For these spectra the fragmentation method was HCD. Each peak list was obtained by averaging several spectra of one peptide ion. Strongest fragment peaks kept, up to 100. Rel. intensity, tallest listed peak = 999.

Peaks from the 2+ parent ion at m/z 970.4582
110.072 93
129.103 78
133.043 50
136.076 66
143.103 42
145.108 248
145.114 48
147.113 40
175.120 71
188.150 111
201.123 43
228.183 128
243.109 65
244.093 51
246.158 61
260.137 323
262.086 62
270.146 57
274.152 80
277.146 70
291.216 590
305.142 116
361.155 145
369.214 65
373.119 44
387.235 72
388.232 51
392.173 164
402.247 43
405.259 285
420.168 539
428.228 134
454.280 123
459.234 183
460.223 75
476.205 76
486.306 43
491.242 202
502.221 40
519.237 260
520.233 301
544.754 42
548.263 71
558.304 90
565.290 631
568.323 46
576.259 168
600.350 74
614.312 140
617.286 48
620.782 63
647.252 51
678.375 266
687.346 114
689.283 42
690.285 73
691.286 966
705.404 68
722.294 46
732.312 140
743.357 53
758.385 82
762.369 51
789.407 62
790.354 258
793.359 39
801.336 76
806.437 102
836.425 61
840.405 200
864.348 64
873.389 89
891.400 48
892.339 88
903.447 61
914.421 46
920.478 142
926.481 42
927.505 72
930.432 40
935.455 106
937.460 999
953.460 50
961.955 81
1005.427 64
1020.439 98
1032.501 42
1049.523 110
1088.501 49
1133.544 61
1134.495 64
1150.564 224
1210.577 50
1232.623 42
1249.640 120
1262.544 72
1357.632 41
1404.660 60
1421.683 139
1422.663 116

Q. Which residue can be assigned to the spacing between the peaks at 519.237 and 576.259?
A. Delta = 57.022; match: glycine (G) (residue mass 57.021).

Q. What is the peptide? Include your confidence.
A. [iTRAQ4plex]-DC[Carbamidomethyl]VGDVTENQIC[Carbamidomethyl]NK[iTRAQ4plex]
Confidence: very high

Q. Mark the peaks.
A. {"291.216": "y_1", "405.259": "y_2", "565.290": "y_3", "678.375": "y_4", "806.437": "y_5", "920.478": "y_6", "1049.523": "y_7", "1150.564": "y_8", "1249.640": "y_9", "1421.683": "y_11", "260.137": "b_1", "420.168": "b_2", "519.237": "b_3", "576.259": "b_4", "691.286": "b_5", "790.354": "b_6", "891.400": "b_7", "1020.439": "b_8", "1134.495": "b_9", "1262.544": "b_10", "388.232": "y_2-NH3", "548.263": "y_3-NH3", "789.407": "y_5-NH3", "903.447": "y_6-NH3", "1032.501": "y_7-NH3", "1133.544": "y_8-NH3", "1404.660": "y_11-NH3", "873.389": "b_7-H2O", "1357.632": "b_11-H2O", "392.173": "a_2", "491.242": "a_3", "762.369": "a_6", "961.955": "p-NH3²⁺", "201.123": "internal VT", "243.109": "internal NQ", "244.093": "internal EN", "133.043": "immonium C(cam)", "145.108": "tag ion", "1422.663": "y_11 isotope"}

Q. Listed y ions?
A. y1, y2, y3, y4, y5, y6, y7, y8, y9 and y11.

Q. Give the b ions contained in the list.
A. b1, b2, b3, b4, b5, b6, b7, b8, b9 and b10.

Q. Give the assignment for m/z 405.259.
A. At m/z 405.259 the ion is y_2, which denotes the last 2 residues (NK), charge 1+.